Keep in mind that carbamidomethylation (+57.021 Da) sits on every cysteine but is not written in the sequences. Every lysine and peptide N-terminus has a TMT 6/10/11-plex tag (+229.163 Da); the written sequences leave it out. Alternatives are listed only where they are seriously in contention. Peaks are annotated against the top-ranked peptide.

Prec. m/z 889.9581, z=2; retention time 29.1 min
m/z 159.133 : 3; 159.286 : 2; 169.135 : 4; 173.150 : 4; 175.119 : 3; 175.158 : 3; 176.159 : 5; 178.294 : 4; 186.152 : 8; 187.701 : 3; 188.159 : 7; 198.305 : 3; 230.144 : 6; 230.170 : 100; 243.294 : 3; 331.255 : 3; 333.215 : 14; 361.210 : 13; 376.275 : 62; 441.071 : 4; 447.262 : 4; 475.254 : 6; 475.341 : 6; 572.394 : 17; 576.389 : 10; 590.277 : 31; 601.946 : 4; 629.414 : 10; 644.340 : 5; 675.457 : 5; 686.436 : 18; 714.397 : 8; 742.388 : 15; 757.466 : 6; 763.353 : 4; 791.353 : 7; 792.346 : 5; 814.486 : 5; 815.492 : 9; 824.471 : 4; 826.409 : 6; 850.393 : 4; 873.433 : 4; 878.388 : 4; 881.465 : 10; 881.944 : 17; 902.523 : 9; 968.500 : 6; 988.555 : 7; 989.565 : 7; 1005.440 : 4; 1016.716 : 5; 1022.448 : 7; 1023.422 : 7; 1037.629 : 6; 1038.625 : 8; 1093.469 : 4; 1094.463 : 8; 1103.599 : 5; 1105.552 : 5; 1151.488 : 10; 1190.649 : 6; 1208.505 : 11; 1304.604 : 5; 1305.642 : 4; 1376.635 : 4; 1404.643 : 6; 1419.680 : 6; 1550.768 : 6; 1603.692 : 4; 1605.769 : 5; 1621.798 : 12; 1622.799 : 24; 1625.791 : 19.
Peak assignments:
| m/z | ion |
|---|---|
| 376.275 | y1 +K |
| 475.341 | y2 +V |
| 572.394 | y3 +P |
| 629.414 | y4 +G |
| 686.436 | y5 +G |
| 757.466 | y6 +A |
| 814.486 | y7 +G |
| 988.555 | y9 +SS |
| 361.210 | b1 +M |
| 475.254 | b2 +N |
| 590.277 | b3 +D |
| 791.353 | b5 +SN |
| 878.388 | b6 +S |
| 1022.448 | b8 +SG |
| 1093.469 | b9 +A |
| 333.215 | a1 |
| 447.262 | a2 |
| 763.353 | a5 |
| 850.393 | a6 |
| 230.170 | cleaved tag |
| 989.565 | y9 isotope |
Likeliest peptide: MNDSNSSGAGGPVK
Confidence in the match: 0.99
Chemical formula: C67[13C]8H125N19[15N]2O26S; Intensity explained: 49%; Backbone bonds with an ion: 12 of 13; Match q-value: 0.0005; Measured neutral mass: 1777.902 Da

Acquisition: The study covers Homo sapiens and Mus musculus. Experimental condition: method: TMT isobaric labelling, high pH reversed-phase fractionation, nanoLC-MS/MS DDA; fraction: fraction 10. For digestion, trypsin was used. Fragmentation technique: HCD.